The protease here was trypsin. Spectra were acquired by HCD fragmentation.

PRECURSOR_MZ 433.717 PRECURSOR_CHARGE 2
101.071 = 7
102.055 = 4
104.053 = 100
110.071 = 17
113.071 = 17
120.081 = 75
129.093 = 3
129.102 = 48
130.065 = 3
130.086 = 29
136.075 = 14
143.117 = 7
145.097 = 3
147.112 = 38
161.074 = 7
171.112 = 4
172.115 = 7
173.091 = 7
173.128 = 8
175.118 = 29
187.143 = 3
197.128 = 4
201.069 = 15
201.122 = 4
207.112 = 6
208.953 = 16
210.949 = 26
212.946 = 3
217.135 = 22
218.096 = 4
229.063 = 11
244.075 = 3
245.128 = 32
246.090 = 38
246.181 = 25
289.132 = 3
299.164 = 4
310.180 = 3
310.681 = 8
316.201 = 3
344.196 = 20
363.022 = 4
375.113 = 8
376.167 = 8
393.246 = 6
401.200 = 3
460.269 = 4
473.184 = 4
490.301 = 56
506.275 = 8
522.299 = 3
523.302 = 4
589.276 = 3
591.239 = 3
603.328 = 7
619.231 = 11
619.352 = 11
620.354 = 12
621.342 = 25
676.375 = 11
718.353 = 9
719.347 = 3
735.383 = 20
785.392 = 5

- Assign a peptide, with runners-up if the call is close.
  1) MNMPFVK - confident

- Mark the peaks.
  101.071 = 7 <unknown>
102.055 = 4 <unknown>
104.053 = 100 <imm M>
110.071 = 17 <unknown>
113.071 = 17 <unknown>
120.081 = 75 <imm F>
129.093 = 3 <unknown>
129.102 = 48 <y1-H2O>
130.065 = 3 <unknown>
130.086 = 29 <y1-NH3>
136.075 = 14 <unknown>
143.117 = 7 <unknown>
145.097 = 3 <unknown>
147.112 = 38 <y1>
161.074 = 7 <unknown>
171.112 = 4 <unknown>
172.115 = 7 <unknown>
173.091 = 7 <unknown>
173.128 = 8 <unknown>
175.118 = 29 <unknown>
187.143 = 3 <unknown>
197.128 = 4 <unknown>
201.069 = 15 <unknown>
201.122 = 4 <unknown>
207.112 = 6 <unknown>
208.953 = 16 <unknown>
210.949 = 26 <unknown>
212.946 = 3 <unknown>
217.135 = 22 <internal-PF-CO>
218.096 = 4 <a2>
229.063 = 11 <b2-NH3>
244.075 = 3 <unknown>
245.128 = 32 <internal-PF>
246.090 = 38 <b2>
246.181 = 25 <y2>
289.132 = 3 <unknown>
299.164 = 4 <unknown>
310.180 = 3 <unknown>
310.681 = 8 <unknown>
316.201 = 3 <unknown>
344.196 = 20 <internal-PFV>
363.022 = 4 <unknown>
375.113 = 8 <unknown>
376.167 = 8 <internal-MPF>
393.246 = 6 <y3>
401.200 = 3 <unknown>
460.269 = 4 <unknown>
473.184 = 4 <unknown>
490.301 = 56 <y4>
506.275 = 8 <unknown>
522.299 = 3 <unknown>
523.302 = 4 <unknown>
589.276 = 3 <unknown>
591.239 = 3 <unknown>
603.328 = 7 <unknown>
619.231 = 11 <unknown>
619.352 = 11 <unknown>
620.354 = 12 <unknown>
621.342 = 25 <y5>
676.375 = 11 <unknown>
718.353 = 9 <y6-NH3>
719.347 = 3 <unknown>
735.383 = 20 <y6>
785.392 = 5 <unknown>

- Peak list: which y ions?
  y1, y2, y3, y4, y5 and y6.

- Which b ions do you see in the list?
  b2.

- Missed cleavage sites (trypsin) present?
  No missed sites.